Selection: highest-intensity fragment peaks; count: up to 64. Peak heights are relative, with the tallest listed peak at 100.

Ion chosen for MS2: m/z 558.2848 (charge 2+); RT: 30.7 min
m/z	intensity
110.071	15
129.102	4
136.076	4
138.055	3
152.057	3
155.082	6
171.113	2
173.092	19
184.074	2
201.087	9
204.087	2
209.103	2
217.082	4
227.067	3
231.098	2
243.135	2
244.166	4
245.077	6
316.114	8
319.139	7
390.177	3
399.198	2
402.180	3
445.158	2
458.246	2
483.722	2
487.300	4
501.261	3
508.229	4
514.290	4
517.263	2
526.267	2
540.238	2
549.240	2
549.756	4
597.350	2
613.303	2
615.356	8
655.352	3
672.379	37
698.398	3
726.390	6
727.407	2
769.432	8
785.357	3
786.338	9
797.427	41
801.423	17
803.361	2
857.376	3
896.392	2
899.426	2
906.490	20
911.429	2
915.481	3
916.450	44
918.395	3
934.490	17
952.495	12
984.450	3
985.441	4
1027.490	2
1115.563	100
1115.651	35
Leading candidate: AEANRALAHY
Confidence: very high, 99%
PTMs: none | Precursor error: +2.8 ppm | Explained intensity: 48% | Organism: Homo sapiens | Precursor neutral mass: 1114.555 Da | Stretches of unproven order: A1-E2, A3-A6
Annotation: {"110.07": "H immonium", "136.08": "Y immonium", "173.09": "a2", "201.09": "b2", "319.14": "y2", "390.18": "y3", "458.25": "y8++", "613.30": "b6", "698.40": "a7", "726.39": "b7", "769.43": "a8", "797.43": "b8", "906.49": "a9", "915.48": "y8", "934.49": "b9", "1027.49": "y9-NH3", "1115.56": "prec"}
Probable second peptide in the scan: AEDEGGARAQL [z=2] - b3 316.11, b4 445.16, y4 487.30, y6 615.36, y7 672.38, b8 786.34, y8 801.42, b9 857.38, y9 916.45, b10 985.44

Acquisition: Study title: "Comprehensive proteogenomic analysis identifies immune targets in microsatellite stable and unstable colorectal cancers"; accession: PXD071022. The sample material stems from Homo sapiens. Experimental condition: material: primary tumor tissue (sigmoid colon); clinical group: colon adenocarcinoma; extract: HLA class I peptides (W6/32 immunoprecipitation). Data were acquired on peptides that had not been treated with a protease. Data acquired on Orbitrap Ascend.